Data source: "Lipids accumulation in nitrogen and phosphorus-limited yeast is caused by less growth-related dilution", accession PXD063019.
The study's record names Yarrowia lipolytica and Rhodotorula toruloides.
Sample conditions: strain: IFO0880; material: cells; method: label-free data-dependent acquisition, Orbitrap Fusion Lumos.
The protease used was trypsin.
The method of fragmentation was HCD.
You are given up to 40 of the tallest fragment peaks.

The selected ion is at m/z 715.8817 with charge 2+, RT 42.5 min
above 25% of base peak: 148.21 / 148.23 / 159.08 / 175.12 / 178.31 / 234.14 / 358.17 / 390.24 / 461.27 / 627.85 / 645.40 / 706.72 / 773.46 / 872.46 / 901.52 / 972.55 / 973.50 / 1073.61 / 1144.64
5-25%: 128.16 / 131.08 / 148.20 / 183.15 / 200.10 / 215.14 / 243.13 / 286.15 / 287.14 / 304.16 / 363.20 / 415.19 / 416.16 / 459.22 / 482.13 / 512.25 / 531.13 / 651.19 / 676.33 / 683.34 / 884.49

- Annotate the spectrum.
  234.14: y2 | 390.24: y4 | 461.27: y5 | 645.40: y7 | 773.46: y8 | 901.52: y9 | 972.55: y10 | 1073.61: y11 | 1144.64: y12 | 159.08: b2 | 287.14: b3 | 358.17: b4 | 459.22: b5 | 884.49: y9-NH3 | 627.85: y13-H2O++ | 512.25: b6-H2O | 131.08: a2 | 200.10: internal AQ

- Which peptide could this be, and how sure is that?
  SAQATAQQALAGVSK
Confidence: high

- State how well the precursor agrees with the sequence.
  From the calculated m/z, 715.8835, an error of -2.6 ppm follows.

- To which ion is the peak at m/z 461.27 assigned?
  That peak, m/z 461.27, is y5: the last 5 residues (AGVSK), charge 1+.